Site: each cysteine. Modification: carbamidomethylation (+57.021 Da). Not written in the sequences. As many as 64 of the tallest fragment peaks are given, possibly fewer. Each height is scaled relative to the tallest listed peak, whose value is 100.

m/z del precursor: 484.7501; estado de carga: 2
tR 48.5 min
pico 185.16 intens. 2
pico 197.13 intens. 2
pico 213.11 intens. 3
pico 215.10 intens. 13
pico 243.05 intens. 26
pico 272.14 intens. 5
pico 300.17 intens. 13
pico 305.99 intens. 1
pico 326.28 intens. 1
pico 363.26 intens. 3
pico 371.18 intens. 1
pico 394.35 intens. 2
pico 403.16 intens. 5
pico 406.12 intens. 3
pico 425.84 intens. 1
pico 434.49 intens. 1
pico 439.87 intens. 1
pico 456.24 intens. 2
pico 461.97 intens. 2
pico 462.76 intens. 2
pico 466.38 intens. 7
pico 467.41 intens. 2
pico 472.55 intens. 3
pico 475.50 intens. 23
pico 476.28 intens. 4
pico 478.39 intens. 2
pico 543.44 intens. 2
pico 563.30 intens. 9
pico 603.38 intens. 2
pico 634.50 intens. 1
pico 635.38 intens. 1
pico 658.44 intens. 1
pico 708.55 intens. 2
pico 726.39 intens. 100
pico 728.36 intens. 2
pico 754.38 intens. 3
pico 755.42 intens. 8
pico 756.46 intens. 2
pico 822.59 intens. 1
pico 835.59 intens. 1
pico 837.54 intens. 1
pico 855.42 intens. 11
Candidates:
1) IEYSLTDK (99%)
Modified residues: none
Formula: C43H69N9O16
Theoretical neutral mass: 967.4862 Da
Precursor error: -0.6 ppm
Explained intensity: 68%
Bond coverage: 4 of 7
Protein: Uncharacterized HTH-type transcriptional regulator YvaP (yvaP, O32238)
Position in protein: 76-83
Precursor neutral mass: 967.486 Da
Fragment assignments:
ion	m/z
y_6	726.39
b_2	243.05
precursor-H2O^2	475.50
a_2	215.10
y_7	855.42
y_5	563.30
y_3	363.26
b_3	406.12

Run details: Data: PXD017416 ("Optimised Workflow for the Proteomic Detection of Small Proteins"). The biological source of the sample is Bacillus subtilis subsp. subtilis str. 168. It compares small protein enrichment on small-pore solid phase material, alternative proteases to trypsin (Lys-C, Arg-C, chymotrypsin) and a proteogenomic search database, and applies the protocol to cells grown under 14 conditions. Digestion: trypsin. Fragmentation was done with CID. MS2 resolution: low (0.5 m/z tolerance).